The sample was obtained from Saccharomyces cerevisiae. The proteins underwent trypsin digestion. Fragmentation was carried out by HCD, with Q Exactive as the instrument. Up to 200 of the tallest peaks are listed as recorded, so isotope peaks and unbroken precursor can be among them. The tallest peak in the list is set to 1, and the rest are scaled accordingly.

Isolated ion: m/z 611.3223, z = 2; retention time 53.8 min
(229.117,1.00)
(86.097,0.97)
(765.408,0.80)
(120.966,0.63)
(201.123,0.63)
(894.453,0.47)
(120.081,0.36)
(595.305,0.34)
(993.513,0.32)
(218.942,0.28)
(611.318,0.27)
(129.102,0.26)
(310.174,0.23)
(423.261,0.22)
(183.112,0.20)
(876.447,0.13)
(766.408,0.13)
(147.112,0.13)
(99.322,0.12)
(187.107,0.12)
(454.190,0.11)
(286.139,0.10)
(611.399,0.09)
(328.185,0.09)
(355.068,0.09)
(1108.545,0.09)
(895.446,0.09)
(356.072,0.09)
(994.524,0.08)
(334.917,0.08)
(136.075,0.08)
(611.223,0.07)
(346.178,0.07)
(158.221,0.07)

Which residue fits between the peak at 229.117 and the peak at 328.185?
The interval measures 99.068 and matches valine (V), residue mass 99.068.

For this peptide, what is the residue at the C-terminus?
Lysine [K].

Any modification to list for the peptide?
Nope.

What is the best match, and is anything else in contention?
LDVEGLGDLYK
ID confidence: near certain

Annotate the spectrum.
b2: 229.117
imm L/I: 86.097
y7: 765.408
a2: 201.123
y8: 894.453
y5: 595.305
y9: 993.513
precursor 2+: 611.318
y1-H2O: 129.102
y2: 310.174
y3: 423.261
y8-H2O: 876.447
y7 isotope: 766.408
y1: 147.112
int(VEG): 286.139
b3: 328.185
y10: 1108.545
y9 isotope: 994.524
imm Y: 136.075

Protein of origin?
ATP-dependent RNA helicase DBP10 (DBP10, Q12389), residues 601 to 611.